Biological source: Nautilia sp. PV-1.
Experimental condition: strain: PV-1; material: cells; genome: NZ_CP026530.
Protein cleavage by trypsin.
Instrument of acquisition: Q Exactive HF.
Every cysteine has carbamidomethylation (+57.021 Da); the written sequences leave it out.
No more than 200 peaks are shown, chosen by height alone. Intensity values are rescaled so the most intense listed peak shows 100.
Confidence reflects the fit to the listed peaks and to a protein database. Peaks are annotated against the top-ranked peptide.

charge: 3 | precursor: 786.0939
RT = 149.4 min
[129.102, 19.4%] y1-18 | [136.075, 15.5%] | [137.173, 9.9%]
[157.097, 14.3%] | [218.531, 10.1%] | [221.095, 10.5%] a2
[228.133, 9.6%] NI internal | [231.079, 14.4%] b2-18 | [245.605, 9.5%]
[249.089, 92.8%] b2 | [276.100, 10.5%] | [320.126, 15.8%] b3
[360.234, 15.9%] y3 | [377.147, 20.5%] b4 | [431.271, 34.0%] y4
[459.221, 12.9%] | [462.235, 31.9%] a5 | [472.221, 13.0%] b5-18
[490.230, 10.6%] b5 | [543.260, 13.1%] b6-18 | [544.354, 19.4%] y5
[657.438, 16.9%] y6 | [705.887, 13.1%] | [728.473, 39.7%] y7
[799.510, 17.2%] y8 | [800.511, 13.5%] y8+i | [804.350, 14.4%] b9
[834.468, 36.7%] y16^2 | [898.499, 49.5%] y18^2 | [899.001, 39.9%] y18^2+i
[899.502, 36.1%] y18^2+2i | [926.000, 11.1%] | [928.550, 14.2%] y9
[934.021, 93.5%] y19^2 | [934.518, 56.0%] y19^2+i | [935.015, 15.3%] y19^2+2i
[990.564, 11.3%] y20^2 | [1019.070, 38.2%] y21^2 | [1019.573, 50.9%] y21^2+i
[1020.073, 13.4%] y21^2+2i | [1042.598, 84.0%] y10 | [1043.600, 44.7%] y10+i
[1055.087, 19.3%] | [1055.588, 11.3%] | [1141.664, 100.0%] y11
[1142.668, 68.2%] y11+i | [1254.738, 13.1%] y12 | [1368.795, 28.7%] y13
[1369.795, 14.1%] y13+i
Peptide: M[+15.9949]TAGLAGADLANIVNEAALLAGRK
Confidence: firm
Modified residues: oxidation on M1
Chemical formula: C100H174N30O33S
Theoretical neutral mass: 2355.2580 Da
Error: +0.8 ppm
Intensity explained: 90%
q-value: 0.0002
Protein match: ATP-dependent zinc metalloprotease FtsH (ftsH, B9L7G5)
Position in protein: 375-398
Precursor neutral mass: 2355.260 Da